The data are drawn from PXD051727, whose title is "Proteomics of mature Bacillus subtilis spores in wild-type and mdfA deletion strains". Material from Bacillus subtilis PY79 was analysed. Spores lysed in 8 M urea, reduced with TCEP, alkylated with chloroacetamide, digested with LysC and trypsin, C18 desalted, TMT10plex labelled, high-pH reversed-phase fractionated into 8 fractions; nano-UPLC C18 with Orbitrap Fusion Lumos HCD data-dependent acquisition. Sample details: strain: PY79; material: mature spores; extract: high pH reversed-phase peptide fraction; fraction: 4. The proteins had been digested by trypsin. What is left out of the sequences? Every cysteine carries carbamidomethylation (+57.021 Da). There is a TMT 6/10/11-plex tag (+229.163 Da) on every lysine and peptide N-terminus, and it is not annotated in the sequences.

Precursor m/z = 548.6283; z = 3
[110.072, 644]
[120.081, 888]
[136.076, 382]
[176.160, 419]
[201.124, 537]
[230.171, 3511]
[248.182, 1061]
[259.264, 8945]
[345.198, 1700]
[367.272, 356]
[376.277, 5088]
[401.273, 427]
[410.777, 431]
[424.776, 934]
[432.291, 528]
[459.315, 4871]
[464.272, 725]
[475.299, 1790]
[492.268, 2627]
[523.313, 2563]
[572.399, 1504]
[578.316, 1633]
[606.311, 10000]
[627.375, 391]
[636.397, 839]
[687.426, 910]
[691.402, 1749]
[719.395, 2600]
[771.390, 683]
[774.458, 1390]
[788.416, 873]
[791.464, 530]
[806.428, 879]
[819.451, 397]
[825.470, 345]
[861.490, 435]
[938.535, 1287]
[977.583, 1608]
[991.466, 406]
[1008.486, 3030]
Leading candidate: DFNLSSDLM(+15.99)K (confidence 99%)
Mods: oxidation on M9; Theoretical neutral mass: 1642.8642 Da; Mass error: -0.7 ppm; Backbone bonds with an ion: 8 of 9; From protein: DEAD-box ATP-dependent RNA helicase CshA (cshA, P96614); Protein positions: 7-16; Protein's organism: Bacillus subtilis; Residues the ladder does not order: S6-D7
Explained peaks: 120.081 is imm F, 201.124 is internal LS, 230.171 is intact tag, 345.198 is b1, 376.277 is y1, 459.315 is y2-CH4SO, 464.272 is a2, 492.268 is b2, 523.313 is y2, 572.399 is y3-CH4SO, 578.316 is a3, 606.311 is b3, 636.397 is y3, 687.426 is y4-CH4SO, 691.402 is a4, 719.395 is b4, 774.458 is y5-CH4SO, 788.416 is b5-H2O, 806.428 is b5, 861.490 is y6-CH4SO, 991.466 is b7-NH3, 1008.486 is b7